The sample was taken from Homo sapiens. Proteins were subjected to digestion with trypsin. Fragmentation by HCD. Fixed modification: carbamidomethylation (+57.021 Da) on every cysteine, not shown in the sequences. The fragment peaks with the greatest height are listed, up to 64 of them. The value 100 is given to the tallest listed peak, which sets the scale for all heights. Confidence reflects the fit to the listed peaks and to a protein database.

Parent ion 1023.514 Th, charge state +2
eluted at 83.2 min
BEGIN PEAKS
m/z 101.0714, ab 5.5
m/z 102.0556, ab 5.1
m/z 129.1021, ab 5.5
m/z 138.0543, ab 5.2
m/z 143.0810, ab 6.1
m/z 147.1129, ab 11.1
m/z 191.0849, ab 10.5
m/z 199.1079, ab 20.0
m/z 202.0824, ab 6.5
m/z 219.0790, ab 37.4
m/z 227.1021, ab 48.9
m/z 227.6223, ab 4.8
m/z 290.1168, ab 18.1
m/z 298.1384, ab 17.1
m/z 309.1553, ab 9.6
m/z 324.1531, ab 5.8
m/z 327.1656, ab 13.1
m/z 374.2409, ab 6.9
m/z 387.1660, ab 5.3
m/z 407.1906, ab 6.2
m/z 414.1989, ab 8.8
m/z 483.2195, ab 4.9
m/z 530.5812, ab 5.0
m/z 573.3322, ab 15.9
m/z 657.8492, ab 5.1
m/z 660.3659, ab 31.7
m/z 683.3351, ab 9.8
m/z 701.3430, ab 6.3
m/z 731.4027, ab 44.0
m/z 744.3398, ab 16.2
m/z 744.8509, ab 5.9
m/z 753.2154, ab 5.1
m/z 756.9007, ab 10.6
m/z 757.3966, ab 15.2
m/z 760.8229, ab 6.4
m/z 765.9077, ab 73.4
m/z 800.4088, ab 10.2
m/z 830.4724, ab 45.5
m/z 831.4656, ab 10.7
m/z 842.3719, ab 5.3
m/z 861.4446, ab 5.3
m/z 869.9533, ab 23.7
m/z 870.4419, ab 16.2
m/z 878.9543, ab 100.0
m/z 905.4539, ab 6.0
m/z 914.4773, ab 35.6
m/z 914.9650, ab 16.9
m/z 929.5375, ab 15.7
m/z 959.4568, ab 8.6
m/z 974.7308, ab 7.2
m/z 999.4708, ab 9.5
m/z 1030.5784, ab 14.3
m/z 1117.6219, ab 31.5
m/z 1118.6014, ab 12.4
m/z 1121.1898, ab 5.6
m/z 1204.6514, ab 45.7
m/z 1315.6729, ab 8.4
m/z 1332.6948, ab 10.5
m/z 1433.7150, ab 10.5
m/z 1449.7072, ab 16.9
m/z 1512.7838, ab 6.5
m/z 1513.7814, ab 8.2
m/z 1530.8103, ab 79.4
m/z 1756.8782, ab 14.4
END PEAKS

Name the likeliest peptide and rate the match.
1. SMAPEPTQSSTVVASAQQVK: very high

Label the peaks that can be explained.
878.95 -> y17 2+; 1530.81 -> y15; 765.91 -> y15 2+; 227.10 -> internal PE; 1204.65 -> y12; 830.47 -> y8; 731.40 -> y7; 219.08 -> b2; 914.48 -> y18 2+; 660.37 -> y6; 1117.62 -> y11; 869.95 -> y17-H2O 2+; 199.11 -> internal PT; 290.12 -> b3; 298.14 -> internal APE; 870.44 -> y17-NH3 2+; 573.33 -> y5; 929.54 -> y9; 757.40 -> y15-NH3 2+; 1756.88 -> y17; 1030.58 -> y10; 327.17 -> internal PTQ; 147.11 -> y1; 756.90 -> y15-H2O 2+; 191.08 -> a2; 1332.69 -> y13; 309.16 -> internal PTQ-H2O; 414.20 -> internal PTQS; 1315.67 -> y13-NH3; 1513.78 -> y15-NH3; 374.24 -> y3; 1512.78 -> y15-H2O; 905.45 -> y18-H2O 2+; 324.15 -> internal PEP; 101.07 -> imm(Q); 129.10 -> y1-H2O; 387.17 -> b4; 842.37 -> b8; 102.06 -> imm(E); 657.85 -> y13-H2O 2+

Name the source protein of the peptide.
Bridge-like lipid transfer protein family member 3B (BLTP3B, A0JNW5), residues 273 to 292.

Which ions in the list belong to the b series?
b2, b3, b4 and b8.